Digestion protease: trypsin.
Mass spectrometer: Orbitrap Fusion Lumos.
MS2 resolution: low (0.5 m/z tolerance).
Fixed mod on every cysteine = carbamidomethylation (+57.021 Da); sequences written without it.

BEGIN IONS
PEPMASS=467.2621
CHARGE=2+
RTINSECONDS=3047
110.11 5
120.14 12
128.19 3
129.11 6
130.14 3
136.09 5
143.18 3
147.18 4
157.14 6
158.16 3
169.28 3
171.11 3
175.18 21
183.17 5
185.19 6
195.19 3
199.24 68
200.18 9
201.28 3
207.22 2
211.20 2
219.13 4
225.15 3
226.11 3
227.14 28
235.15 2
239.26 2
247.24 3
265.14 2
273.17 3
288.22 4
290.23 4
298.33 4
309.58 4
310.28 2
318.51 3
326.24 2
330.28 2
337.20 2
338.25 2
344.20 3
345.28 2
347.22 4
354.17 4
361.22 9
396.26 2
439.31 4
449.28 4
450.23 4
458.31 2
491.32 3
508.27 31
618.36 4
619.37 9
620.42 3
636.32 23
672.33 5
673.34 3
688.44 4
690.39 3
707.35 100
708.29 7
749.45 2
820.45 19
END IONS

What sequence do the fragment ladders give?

Given a precursor m/z of 467.2621 and a charge of 2+, the neutral mass equals 932.510 Da.

We read the y series from the C-terminus, starting from water plus a proton (19.018):
y1 175.18: +156.16 = R
y2 290.23: +115.05 = D
y3 361.22: +70.99 = A
y4 508.27: +147.05 = F
y5 636.32: +128.05 = K/Q
y6 707.35: +71.03 = A
y7 820.45: +113.10 = L/I
From the last y ion to the intact peptide (MH+): 113.07 = L/I

b ladder, read from the N-terminal end, beginning with a proton (1.007):
b2 227.14: +226.13 = a gap that could be E + P, or L/I + L/I
b3 298.33: +71.19 = A

This spectrum was matched to LLAQFADR, which has a computed mass of 932.508 Da. The masses do not tell L from I or K from Q, so that choice is not read from the ladders.

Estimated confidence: 99%
Ion assignments:
m/z 120.14: F immonium
m/z 157.14: y1-H2O
m/z 175.18: y1
m/z 199.24: a2
m/z 227.14: b2
m/z 273.17: y2-NH3
m/z 290.23: y2
m/z 298.33: b3
m/z 344.20: y3-NH3
m/z 361.22: y3
m/z 508.27: y4
m/z 618.36: y5-H2O
m/z 619.37: y5-NH3
m/z 620.42: y5-NH3 M+1
m/z 636.32: y5
m/z 707.35: y6
m/z 708.29: y6 M+1
m/z 820.45: y7